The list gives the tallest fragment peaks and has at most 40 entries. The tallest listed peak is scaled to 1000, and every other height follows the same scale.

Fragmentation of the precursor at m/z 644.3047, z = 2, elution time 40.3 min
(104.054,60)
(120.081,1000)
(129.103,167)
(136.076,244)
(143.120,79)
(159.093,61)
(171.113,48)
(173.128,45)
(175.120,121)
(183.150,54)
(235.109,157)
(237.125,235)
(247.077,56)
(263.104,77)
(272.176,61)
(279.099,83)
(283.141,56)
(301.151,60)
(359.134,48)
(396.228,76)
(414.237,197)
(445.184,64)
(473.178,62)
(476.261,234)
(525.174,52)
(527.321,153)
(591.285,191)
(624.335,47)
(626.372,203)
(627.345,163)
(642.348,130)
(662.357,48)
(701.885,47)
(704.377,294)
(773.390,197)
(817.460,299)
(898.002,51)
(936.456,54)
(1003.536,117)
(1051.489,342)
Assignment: DGKLLDMYDFA, 99%
PTMs: none; Formula: C58H86N12O19S; Calculated monoisotopic mass: 1286.5853 Da; Precursor mass error: +7.4 ppm; Intensity explained: 56%; Cleavages seen: 7 of 10; Precursor neutral mass: 1286.595 Da; Stretches of unproven order: D1-K3, F10-A11
Peak annotations: 120.08: immonium F, 1051.49: b_9, 136.08: immonium Y, 237.13: y_2, 773.39: b_7, 414.24: b_4, 235.11: internal DF-CO, 527.32: b_5, 642.35: b_6, 279.10: internal YD, 263.10: internal DF, 396.23: b_4-H2O, 104.05: immonium M, 301.15: b_3, 247.08: internal DM, 283.14: b_3-H2O, 936.46: b_8, 624.34: b_6-H2O

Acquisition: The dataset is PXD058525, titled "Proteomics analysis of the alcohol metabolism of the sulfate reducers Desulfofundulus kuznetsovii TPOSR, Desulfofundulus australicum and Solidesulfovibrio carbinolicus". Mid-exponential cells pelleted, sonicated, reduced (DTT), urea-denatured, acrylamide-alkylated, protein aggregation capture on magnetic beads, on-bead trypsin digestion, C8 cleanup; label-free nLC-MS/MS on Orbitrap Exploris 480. Sample conditions: material: cells; genotype: wild type; treatment: electron donor: methanol; dose: 20 mM; medium: sulfate basal medium with cobalt and vitamin B12; time: mid-exponential phase. The peptides result from digestion with trypsin. How were the spectra acquired? On Orbitrap Exploris 480, using HCD.